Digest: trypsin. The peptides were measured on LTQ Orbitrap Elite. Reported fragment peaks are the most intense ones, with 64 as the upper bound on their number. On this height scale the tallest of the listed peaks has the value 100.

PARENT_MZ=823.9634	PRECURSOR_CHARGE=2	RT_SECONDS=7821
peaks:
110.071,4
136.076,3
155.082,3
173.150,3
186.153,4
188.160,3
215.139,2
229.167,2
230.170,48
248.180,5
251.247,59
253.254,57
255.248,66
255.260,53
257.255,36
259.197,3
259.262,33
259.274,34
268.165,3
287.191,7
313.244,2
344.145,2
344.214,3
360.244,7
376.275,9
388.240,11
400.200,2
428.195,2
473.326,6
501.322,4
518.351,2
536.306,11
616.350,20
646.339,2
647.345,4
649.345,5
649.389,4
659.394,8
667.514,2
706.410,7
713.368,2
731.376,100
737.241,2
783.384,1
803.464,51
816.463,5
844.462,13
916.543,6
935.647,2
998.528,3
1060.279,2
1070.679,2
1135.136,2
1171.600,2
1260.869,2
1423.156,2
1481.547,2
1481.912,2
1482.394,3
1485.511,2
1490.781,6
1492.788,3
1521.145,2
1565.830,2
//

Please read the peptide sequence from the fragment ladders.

With a charge of 2+, the precursor at m/z 823.9634 amounts to 1645.912 Da as a neutral molecule.

We read the y series from the C-terminus, starting from water plus a proton (19.018):
y1 376.275: +357.257 = K(+229.16)
y2 536.306: +160.031 = C(+57.02)
y3 649.389: +113.083 = L/I
y4 706.410: +57.021 = G
y5 803.464: +97.054 = P
y6 916.543: +113.079 = L/I
The gap from the last y ion to the whole peptide (MH+) is 730.38, which corresponds to unidentified residues

Here is the b series, read from the N-terminus and starting from a proton (1.007):
b1 287.191: +286.184 = G with the terminal +229.16
b2 388.240: +101.049 = T
b3 501.322: +113.082 = L/I
b4 616.350: +115.028 = D
b5 731.376: +115.026 = D
b6 844.462: +113.086 = L/I
b8 998.528: +154.066 = possibly G + P
Going from the last b ion to the whole peptide (MH+ minus water): 630.38 = unidentified residues

(+229.16)-GTLDDIPGLC(+57.02)K(+229.16), calculated mass 1645.911 Da, is the peptide that was matched. Telling L from I takes more than these masses.

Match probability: 99%
Ion assignments: [(376.28, "y(1)"), (536.31, "y(2)"), (649.39, "y(3)"), (706.41, "y(4)"), (803.46, "y(5)"), (916.54, "y(6)"), (287.19, "b(1)"), (388.24, "b(2)"), (501.32, "b(3)"), (616.35, "b(4)"), (731.38, "b(5)"), (844.46, "b(6)"), (998.53, "b(8)"), (713.37, "b(5)-H2O"), (259.20, "a(1)"), (360.24, "a(2)"), (473.33, "a(3)"), (816.46, "a(6)"), (268.17, "internal IPG"), (344.15, "internal LDD"), (428.20, "internal PGLC(+57.02)"), (230.17, "intact tag")]